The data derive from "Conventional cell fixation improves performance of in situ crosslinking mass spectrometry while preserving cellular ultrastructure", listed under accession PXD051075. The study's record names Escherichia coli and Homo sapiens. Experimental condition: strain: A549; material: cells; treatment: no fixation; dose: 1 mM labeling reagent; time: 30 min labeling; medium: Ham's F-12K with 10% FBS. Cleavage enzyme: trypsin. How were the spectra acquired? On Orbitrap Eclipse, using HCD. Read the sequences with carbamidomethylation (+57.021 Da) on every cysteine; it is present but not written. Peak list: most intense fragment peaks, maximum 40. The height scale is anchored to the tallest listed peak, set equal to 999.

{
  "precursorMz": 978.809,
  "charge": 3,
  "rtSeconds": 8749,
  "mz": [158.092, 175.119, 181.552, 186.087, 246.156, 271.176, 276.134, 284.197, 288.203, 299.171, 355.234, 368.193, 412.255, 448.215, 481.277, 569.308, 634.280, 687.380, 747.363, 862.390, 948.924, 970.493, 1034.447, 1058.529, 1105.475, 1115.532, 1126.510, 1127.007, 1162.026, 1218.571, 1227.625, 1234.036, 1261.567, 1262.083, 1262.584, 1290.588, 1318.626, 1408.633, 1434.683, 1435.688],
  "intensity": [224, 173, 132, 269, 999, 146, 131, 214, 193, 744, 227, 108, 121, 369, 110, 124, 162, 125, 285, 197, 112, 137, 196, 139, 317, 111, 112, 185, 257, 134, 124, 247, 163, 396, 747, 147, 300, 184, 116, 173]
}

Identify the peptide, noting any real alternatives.
NALLSLAK(prop)GDRSEDFGVNEDLADSDAR
Conf.: 90%

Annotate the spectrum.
{"a2": 158.092, "y1": 175.119, "b2": 186.087, "y2": 246.156, "a3": 271.176, "b3": 299.171, "b4": 412.255, "y4": 448.215, "b5-H2O": 481.277, "y6": 634.280, "y7": 747.363, "y8": 862.390, "y19++": 1034.447, "y10": 1105.475, "y20++": 1126.510, "y20++ M+1": 1127.007, "y21++": 1162.026, "y22++": 1218.571, "y12": 1261.567, "y23++": 1262.083, "y23++ M+1": 1262.584, "y24++": 1318.626, "y13": 1408.633}

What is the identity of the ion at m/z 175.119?
The identity of the m/z 175.119 peak is y1: the last residue (R), charge 1+.

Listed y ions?
y1, y2, y4, y6, y7, y8, y10, y12, y13, y19, y20, y21, y22, y23 and y24.